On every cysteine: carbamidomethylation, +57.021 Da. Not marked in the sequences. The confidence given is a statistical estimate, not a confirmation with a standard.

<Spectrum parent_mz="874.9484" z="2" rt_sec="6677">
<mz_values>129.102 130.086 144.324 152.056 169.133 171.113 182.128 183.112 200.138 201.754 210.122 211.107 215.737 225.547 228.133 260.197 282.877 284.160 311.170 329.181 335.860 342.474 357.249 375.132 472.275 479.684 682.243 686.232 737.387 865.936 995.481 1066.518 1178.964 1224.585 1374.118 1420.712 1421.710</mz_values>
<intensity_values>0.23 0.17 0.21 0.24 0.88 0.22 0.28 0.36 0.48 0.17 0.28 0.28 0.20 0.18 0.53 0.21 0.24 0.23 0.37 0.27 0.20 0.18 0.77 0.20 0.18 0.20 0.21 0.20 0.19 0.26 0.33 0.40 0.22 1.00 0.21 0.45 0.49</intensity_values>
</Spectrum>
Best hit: QVTPVSAASMSAFDPLK
How sure: secure, 99%
PTMs: none | Formula: C77H125N19O25S | Precursor error: +0.4 ppm | Backbone bonds with an ion: 8 of 16 | Protein's organism: Sparus aurata | Precursor neutral mass: 1747.882 Da | Order not fixed by the main ion series: Q1-V2, P4-V5, S6-A7, S9-F13, L16-K17
Fragment annotation: y1-H2O at 129.102, y1-NH3 at 130.086, a2 at 200.138, b2-H2O at 210.122, b2-NH3 at 211.107, b2 at 228.133, y2 at 260.197, internal-PVS at 284.160, b3-H2O at 311.170, b3 at 329.181, y3 at 357.249, y4 at 472.275, b8-NH3 at 737.387, precursor-H2O++ at 865.936, y9 at 995.481, y10 at 1066.518, y12 at 1224.585, y14 at 1420.712, y14 13C at 1421.710

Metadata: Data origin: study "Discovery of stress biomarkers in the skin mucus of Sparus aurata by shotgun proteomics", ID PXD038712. Biological source: Sparus aurata. Digest: trypsin. Measured on Q Exactive.